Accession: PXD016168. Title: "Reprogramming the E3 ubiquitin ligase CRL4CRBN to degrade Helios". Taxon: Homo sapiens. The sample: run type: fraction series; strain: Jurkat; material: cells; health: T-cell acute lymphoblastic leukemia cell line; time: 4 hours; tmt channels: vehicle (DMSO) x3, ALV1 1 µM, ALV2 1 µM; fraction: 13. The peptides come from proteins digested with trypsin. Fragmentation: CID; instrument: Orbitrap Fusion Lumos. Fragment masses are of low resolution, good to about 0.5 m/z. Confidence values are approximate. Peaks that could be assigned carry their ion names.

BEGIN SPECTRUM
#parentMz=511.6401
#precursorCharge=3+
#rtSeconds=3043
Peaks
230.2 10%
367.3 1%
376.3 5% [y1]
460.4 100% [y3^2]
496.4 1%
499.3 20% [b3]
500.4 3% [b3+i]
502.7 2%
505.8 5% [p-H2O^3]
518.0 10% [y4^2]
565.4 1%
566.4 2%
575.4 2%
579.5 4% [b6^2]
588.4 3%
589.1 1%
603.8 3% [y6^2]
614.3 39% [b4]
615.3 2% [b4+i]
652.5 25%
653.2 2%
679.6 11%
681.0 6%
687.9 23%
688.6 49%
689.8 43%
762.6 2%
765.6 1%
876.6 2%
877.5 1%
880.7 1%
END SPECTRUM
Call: [TMT6plex]-PGDDWK[TMT6plex]K[TMT6plex]
How sure: 99%
Alternatives: -
Theoretical neutral mass: 1531.8967 Da; Explained intensity: 50%; Cleavages seen: 4 of 6; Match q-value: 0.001; From protein: Probable ATP-dependent RNA helicase DDX6 (DDX6, P26196); Protein positions: 68-74; Measured neutral mass: 1531.898 Da